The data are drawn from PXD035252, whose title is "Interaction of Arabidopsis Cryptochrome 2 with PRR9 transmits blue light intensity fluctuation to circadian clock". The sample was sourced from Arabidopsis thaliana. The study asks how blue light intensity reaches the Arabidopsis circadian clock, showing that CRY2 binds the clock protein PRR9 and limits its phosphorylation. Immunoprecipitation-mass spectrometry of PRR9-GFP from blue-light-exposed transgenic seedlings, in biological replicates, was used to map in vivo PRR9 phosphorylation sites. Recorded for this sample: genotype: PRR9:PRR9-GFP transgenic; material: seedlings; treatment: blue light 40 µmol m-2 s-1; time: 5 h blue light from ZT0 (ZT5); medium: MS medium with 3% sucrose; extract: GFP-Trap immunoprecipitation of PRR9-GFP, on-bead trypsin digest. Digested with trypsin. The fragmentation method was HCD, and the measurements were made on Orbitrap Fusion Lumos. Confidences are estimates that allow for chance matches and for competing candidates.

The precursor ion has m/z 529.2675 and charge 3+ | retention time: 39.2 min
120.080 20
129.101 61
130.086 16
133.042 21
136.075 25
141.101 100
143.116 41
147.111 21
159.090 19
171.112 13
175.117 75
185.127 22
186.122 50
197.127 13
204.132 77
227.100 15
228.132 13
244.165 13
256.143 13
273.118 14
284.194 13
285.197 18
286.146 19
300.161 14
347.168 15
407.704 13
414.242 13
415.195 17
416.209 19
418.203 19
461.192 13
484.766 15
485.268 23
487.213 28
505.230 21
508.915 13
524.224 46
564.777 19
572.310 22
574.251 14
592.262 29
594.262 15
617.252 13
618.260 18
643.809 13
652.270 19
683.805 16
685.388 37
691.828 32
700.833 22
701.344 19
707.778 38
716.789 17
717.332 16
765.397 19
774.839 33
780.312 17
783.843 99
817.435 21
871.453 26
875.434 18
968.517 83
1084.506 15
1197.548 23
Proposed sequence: [Carbamidomethyl]-KNGTC[Carbamidomethyl]PWLRPDGK
Confidence in the match: moderate, 80%
Lower-ranked matches: K[Carbamidomethyl]NGTC[Carbamidomethyl]PWLRPDGK, very low, 10%
The peaks do not settle the modification site.
Protein: S-adenosylmethionine synthase 4 (METK4, Q9LUT2)
Precursor neutral mass: 1584.781 Da
Labelled peaks, taking the likeliest candidate: 147.11 y1 +K, 204.13 y2 +G, 416.21 y4 +PD, 572.31 y5 +R, 685.39 y6 +L, 968.52 y8 +PW, 484.77 y8^2, 564.78 y9^2 +C[Carbamidomethyl], 643.81 y11^2 +GT, 700.83 y12^2 +N, 186.12 b1 +[Carbamidomethyl]-K, 300.16 b2 +N, 618.26 b5 +GTC[Carbamidomethyl], 691.83 b11^2, 129.10 y1-H2O, 130.09 y1-NH3, 273.12 int. NGT, 765.40 int. PWLRPD, 133.04 imm. C(cam), 159.09 imm. W